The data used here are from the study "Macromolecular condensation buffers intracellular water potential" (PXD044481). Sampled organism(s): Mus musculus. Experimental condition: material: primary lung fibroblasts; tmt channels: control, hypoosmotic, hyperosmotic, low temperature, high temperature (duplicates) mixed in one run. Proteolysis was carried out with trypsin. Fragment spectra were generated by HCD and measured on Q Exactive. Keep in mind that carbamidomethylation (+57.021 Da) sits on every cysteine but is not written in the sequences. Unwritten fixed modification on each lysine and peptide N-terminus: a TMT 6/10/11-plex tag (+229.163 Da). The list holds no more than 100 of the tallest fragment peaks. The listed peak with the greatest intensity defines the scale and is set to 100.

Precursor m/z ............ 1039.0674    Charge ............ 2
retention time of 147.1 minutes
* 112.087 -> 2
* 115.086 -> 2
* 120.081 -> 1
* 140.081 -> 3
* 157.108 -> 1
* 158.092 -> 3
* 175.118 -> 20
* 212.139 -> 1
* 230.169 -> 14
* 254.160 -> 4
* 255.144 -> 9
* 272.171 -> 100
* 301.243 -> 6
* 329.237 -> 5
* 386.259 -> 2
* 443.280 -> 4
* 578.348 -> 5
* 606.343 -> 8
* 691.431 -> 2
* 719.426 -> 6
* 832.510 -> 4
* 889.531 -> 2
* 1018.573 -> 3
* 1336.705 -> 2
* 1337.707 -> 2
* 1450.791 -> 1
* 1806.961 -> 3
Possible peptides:
1) VGGYILGEFGNLIAGDPR	0.99
Mods: only the fixed ones
Molecular formula: C92[13C]4H150N23[15N]O27
Monoisotopic mass: 2076.1207 Da
Precursor error: -0.2 ppm
Explained intensity: 96%
Bond coverage: 11 of 17
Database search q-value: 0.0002
Measured neutral mass: 2076.120 Da
Fragment assignments:
mz,ion
112.087,Imm-R-NH3
120.081,Imm-F
157.108,y1-H2O
158.092,y1-NH3
175.118,y1
230.169,tag ion
254.160,y2-H2O
255.144,y2-NH3
272.171,y2
301.243,a1
329.237,b1
386.259,b2
443.280,b3
578.348,a4
606.343,b4
691.431,a5
719.426,b5
832.510,b6
889.531,b7
1018.573,b8
1336.705,b11
1337.707,b11 isotope